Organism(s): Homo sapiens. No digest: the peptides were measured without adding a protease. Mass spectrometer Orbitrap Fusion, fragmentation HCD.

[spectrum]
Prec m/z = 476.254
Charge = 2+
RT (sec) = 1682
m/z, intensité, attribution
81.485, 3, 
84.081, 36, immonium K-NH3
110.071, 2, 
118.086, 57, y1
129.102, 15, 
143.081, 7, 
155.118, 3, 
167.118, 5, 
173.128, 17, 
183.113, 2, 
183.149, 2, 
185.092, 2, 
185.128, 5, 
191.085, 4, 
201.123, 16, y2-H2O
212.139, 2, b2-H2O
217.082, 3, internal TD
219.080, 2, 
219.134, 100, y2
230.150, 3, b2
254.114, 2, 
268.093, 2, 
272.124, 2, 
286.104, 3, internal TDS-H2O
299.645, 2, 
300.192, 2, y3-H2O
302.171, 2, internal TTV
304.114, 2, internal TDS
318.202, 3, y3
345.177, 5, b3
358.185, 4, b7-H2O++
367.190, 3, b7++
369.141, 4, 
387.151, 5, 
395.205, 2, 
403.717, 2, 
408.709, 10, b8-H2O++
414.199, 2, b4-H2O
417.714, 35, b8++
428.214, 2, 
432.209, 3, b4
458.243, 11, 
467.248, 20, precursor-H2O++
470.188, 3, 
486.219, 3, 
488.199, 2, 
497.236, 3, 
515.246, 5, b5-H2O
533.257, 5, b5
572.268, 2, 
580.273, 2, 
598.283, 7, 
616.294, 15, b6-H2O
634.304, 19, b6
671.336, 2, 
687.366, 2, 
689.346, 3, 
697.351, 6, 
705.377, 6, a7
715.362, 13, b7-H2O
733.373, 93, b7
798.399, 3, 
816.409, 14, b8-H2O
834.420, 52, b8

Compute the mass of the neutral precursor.
Take the m/z, subtract 1.00728, multiply what remains by 2, and you get 950.493 Da.

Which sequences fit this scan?
KTDSTTVTV (confidence 0.99)

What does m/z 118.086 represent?
The signal at m/z 118.086 corresponds to y1, namely the last residue (V), charge 1+.

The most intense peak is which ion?
The peak at m/z 219.134 is y2: the last 2 residues (TV), charge 1+.